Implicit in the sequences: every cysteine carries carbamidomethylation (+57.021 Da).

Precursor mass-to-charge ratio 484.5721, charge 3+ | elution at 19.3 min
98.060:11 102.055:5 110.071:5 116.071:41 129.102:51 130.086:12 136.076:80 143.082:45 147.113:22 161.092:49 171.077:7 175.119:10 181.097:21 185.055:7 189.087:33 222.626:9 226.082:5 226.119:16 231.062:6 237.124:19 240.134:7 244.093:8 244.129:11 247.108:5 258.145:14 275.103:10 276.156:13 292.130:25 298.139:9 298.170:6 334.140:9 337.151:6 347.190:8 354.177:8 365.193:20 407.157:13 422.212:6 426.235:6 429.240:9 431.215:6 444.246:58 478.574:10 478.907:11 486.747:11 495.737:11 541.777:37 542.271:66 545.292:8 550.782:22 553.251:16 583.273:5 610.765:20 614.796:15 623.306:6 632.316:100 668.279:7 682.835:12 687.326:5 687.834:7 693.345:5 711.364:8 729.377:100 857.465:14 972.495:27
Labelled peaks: 102.055 = immonium E; 129.102 = y1-H2O; 130.086 = y1-NH3; 136.076 = immonium Y; 147.113 = y1; 161.092 = a2; 171.077 = b2-H2O; 189.087 = b2; 222.626 = y4++; 244.093 = internal QD; 244.129 = internal DK; 258.145 = y2-H2O; 276.156 = y2; 292.130 = internal YQ; 298.139 = internal PAE; 334.140 = b3-H2O; 347.190 = y3; 365.193 = y7++; 407.157 = internal YQD; 426.235 = y4-H2O; 429.240 = y8++; 444.246 = y4; 478.574 = precursor-H2O+++; 478.907 = precursor-H2O+++ 13C; 486.747 = y9++; 495.737 = b9-H2O++; 541.777 = y10-H2O++; 542.271 = y10-NH3++; 545.292 = y5; 550.782 = y10++; 583.273 = internal PSTPAE; 623.306 = y11-H2O++; 632.316 = y6; 682.835 = y12++; 711.364 = y7-H2O; 729.377 = y7; 857.465 = y8; 972.495 = y9
Top hit: STYQDKPSTPAEK
Probability: 0.99
Modified residues: none
Molecular formula: C62H98N16O24
Monoisotopic mass: 1450.6940 Da
Precursor error: +0.3 ppm
Intensity explained: 74%
Backbone bonds with an ion: 12 of 12
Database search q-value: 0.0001
Protein: Calpastatin (Cast, P51125)
Neutral mass: 1450.694 Da

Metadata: Sample species: Mus musculus. The sample: material: keratinocytes; genotype: Cre-inducible TurboID-MAP3K1 transgenic. Digestion protease: trypsin. Tandem mass spectra were obtained on Orbitrap Eclipse by means of HCD fragmentation.